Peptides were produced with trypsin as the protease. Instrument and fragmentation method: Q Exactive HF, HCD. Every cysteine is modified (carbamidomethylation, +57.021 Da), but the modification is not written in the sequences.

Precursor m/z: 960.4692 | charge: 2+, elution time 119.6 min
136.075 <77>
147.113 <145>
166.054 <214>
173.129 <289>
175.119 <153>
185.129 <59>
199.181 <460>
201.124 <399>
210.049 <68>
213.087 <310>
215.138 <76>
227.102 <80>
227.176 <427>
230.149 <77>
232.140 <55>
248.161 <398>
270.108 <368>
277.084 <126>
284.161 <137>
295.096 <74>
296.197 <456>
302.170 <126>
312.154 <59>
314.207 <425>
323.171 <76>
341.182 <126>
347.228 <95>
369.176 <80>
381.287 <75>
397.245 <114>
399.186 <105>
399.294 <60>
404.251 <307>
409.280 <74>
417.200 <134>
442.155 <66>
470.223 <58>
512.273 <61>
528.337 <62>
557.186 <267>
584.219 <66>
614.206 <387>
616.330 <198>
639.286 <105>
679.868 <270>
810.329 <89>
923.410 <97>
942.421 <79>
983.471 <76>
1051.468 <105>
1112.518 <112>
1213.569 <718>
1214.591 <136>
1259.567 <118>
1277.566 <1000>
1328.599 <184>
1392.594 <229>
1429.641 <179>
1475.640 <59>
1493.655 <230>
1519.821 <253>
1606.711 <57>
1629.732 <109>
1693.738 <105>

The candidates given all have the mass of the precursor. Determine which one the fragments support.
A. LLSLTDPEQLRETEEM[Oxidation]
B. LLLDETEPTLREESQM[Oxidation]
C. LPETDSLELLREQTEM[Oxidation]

A.

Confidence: very high
Matched peaks: y1 = 166.054 | y2 = 295.096 | y6 = 810.329 | y7 = 923.410 | y8 = 1051.468 | y10 = 1277.566 | y10(2+) = 639.286 | y11 = 1392.594 | y12 = 1493.655 | y13 = 1606.711 | y14 = 1693.738 | b2 = 227.176 | b3 = 314.207 | b5 = 528.337 | y2-H2O = 277.084 | y10-CH4SO = 1213.569 | y10-H2O = 1259.567 | y11-CH4SO = 1328.599 | y12-CH4SO = 1429.641 | y12-H2O = 1475.640 | b3-H2O = 296.197 | b4-H2O = 409.280 | a2 = 199.181 | int SLT-H2O = 284.161 | int SLT = 302.170 | int SLTD = 417.200